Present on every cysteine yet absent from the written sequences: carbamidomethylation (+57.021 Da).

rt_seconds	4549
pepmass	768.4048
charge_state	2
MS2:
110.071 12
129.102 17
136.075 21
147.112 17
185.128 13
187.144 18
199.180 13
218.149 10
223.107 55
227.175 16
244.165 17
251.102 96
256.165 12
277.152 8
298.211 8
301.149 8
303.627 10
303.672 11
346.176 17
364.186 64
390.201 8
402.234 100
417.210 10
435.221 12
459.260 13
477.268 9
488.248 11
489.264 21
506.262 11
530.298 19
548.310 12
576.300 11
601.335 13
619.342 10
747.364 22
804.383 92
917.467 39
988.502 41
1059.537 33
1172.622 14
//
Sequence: SYLLAALGGNSSPSAK, 99%
Chemical formula: C67H110N18O23
Calculated monoisotopic mass: 1534.7991 Da
Explained intensity: 86%
Bonds covered: 12 of 15
Source protein: Large ribosomal subunit protein P2 (RPLP2, P05387)
Position in protein: 6-21
Observed mass: 1534.795 Da
Stretches of unproven order: S1-Y2, G9-N10, P13-S14
Fragment annotation: 129.102 y1-H2O, 136.075 immonium Y, 147.112 y1, 185.128 LA internal, 199.180 LL-CO internal, 218.149 y2, 223.107 a2, 227.175 LL internal, 251.102 b2, 256.165 LAA internal, 277.152 YL internal, 298.211 LLA internal, 346.176 b3-H2O, 364.186 b3, 402.234 y4, 459.260 b4-H2O, 477.268 b4, 489.264 y5, 530.298 b5-H2O, 548.310 b5, 576.300 y6, 601.335 b6-H2O, 619.342 b6, 747.364 y8, 804.383 y9, 917.467 y10, 988.502 y11, 1059.537 y12, 1172.622 y13

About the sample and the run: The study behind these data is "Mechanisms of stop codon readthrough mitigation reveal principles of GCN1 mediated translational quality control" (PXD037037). Species in the dataset: Caenorhabditis elegans and Homo sapiens. Digestion was done with trypsin. Acquisition details: instrument Q Exactive HF, fragmentation HCD.